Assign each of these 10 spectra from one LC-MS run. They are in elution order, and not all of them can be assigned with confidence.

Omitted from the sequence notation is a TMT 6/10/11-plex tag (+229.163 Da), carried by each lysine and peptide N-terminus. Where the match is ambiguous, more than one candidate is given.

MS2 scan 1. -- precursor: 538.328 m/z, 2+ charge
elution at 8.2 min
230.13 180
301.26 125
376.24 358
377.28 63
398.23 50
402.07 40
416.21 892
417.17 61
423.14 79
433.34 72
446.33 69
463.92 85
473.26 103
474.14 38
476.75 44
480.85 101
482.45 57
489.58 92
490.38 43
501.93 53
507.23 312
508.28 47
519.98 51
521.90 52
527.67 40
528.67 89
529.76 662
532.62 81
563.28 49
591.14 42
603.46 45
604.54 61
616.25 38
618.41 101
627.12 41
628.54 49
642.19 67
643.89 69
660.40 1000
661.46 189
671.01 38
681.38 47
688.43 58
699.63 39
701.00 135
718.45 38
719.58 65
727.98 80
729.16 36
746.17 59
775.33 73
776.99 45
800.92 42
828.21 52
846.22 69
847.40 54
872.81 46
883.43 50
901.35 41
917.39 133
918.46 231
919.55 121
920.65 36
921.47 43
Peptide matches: {"ADGLGGK": "likely"}
Marked peaks:
* 376.24 = y1
* 433.34 = y2
* 603.46 = y4
* 660.40 = y5
* 775.33 = y6
* 301.26 = b1
* 416.21 = b2
* 473.26 = b3
* 398.23 = b2-H2O
* 529.76 = precursor-H2O++
* 377.28 = y1 isotope
* 417.17 = b2 isotope
* 474.14 = b3 isotope
* 661.46 = y5 isotope

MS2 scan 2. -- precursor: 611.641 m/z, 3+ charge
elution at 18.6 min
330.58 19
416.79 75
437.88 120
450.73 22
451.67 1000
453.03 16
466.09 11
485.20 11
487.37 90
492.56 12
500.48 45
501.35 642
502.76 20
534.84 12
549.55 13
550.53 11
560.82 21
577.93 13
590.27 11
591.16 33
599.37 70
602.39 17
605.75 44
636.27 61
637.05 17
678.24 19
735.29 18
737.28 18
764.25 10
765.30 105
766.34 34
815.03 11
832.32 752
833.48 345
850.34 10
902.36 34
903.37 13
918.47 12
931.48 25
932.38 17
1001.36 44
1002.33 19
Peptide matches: unidentified

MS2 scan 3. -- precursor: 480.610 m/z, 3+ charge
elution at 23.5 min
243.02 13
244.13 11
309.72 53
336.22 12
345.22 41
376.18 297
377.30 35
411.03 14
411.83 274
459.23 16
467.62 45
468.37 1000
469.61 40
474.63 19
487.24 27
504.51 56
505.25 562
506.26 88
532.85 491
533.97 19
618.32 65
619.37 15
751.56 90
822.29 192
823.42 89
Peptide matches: {"ASAYEALEK": "confident"}
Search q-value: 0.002
Marked peaks:
* 376.18 = y1
* 505.25 = y2
* 618.32 = y3
* 309.72 = y3++
* 345.22 = y4++
* 459.23 = b3
* 822.29 = b6
* 411.83 = b6++
* 468.37 = b7++
* 532.85 = b8++
* 487.24 = y2-H2O
* 377.30 = y1 isotope
* 506.26 = y2 isotope
* 619.37 = y3 isotope
* 823.42 = b6 isotope

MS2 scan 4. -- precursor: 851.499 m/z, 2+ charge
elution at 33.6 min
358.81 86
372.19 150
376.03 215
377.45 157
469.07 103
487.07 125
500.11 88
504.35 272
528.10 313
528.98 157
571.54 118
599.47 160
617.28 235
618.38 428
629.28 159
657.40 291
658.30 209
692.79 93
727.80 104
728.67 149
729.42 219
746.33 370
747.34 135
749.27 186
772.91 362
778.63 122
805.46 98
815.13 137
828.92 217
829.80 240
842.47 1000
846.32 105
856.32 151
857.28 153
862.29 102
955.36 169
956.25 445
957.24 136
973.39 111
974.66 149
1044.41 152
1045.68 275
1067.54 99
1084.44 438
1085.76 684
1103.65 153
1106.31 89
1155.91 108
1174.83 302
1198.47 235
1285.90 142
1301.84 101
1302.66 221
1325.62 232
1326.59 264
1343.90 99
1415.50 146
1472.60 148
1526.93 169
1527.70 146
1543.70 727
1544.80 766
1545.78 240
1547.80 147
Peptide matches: no confident match

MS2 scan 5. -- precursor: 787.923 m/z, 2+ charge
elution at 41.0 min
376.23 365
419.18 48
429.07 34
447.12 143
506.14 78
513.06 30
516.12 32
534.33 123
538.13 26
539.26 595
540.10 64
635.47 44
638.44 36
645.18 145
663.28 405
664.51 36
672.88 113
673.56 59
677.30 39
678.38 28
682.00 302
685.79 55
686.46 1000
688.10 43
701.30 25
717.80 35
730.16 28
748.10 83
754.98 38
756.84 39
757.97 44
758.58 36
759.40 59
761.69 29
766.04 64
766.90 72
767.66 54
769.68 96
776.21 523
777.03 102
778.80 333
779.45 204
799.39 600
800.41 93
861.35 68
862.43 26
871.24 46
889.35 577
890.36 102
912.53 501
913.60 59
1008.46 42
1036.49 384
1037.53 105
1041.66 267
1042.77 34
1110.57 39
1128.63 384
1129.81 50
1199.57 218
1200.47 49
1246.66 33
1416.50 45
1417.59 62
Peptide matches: unidentified

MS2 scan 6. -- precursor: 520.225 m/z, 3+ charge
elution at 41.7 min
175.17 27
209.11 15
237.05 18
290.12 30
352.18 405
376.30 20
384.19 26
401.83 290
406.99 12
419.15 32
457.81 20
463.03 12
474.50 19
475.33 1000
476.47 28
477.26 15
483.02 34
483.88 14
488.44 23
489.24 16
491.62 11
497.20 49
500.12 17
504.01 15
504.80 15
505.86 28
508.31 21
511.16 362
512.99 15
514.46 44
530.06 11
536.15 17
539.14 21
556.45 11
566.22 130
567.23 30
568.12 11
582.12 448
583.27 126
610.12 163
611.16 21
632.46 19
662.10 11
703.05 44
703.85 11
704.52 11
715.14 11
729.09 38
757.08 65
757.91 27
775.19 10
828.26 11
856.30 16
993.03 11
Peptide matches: no peptide assigned

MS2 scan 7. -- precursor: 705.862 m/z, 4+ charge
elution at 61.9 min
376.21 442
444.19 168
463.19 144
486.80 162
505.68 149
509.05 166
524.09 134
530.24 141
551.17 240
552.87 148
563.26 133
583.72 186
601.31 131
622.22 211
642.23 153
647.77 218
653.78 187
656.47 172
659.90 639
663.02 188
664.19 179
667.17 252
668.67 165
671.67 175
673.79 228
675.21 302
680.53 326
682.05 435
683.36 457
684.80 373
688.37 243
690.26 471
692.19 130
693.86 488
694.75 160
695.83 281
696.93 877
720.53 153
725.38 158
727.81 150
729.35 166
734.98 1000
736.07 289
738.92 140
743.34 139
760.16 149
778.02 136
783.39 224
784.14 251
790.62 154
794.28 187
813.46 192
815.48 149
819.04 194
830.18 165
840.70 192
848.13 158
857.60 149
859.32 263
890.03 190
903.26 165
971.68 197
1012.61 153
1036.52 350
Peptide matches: no reliable match

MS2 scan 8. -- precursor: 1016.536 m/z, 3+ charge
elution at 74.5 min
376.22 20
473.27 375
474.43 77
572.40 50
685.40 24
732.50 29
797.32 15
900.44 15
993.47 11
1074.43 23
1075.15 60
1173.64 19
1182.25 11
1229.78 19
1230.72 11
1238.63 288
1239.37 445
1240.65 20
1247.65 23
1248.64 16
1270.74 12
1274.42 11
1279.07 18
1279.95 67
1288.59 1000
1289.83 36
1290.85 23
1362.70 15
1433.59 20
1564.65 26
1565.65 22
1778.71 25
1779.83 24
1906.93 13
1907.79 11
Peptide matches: {"TSQSVSGEEIDAMDVQQLSQIVPK": "confident"}
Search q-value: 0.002
Marked peaks:
* 376.22 = y1
* 473.27 = y2
* 572.40 = y3
* 685.40 = y4
* 732.50 = b5
* 1247.65 = b10
* 1362.70 = b11
* 1433.59 = b12
* 1564.65 = b13
* 1778.71 = b15
* 1906.93 = b16
* 1074.43 = b18++
* 1238.63 = b21++
* 1288.59 = b22++
* 474.43 = y2 isotope
* 1248.64 = b10 isotope
* 1565.65 = b13 isotope
* 1779.83 = b15 isotope
* 1907.79 = b16 isotope

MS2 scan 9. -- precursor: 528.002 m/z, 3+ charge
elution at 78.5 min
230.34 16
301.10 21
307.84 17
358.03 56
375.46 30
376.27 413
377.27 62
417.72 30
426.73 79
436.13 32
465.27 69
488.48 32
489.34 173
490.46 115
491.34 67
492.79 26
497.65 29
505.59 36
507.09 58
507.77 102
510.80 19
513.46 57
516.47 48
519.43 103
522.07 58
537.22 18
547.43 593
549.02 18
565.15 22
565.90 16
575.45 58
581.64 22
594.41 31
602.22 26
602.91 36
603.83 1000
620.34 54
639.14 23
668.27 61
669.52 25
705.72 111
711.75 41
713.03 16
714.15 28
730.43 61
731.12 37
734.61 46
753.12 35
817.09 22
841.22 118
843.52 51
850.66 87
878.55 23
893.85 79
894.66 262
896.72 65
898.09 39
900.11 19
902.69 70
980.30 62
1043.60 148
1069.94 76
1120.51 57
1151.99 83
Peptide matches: none found

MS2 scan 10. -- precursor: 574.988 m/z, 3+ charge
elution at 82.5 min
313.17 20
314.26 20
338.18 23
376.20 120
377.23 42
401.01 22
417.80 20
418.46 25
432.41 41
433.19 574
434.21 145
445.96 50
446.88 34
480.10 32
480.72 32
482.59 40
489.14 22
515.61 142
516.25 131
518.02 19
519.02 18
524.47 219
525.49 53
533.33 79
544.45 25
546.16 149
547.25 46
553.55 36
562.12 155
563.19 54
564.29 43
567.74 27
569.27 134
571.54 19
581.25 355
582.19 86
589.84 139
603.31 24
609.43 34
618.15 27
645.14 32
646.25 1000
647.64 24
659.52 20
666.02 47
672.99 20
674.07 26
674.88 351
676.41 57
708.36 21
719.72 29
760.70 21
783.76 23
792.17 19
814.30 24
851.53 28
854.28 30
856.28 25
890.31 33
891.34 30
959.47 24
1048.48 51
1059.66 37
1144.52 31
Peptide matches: {"MMGEIVSALEGK": "likely"}
Marked peaks:
* 376.20 = y1
* 433.19 = y2
* 562.12 = y3
* 890.31 = b6
* 1048.48 = b8
* 524.47 = b8++
* 581.25 = b9++
* 646.25 = b10++
* 515.61 = b8-H2O++
* 569.27 = precursor-H2O+++
* 377.23 = y1 isotope
* 434.21 = y2 isotope
* 563.19 = y3 isotope

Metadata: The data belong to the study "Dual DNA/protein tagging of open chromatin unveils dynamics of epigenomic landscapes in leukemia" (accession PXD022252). The sample material stems from Homo sapiens. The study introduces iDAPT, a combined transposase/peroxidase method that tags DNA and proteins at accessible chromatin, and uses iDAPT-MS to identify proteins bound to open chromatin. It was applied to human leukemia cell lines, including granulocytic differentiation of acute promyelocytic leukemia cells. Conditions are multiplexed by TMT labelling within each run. Proteins were subjected to digestion with trypsin. The instrument was LTQ Orbitrap, and the fragmentation method was CID. Fragment masses are of low resolution, good to about 0.5 m/z.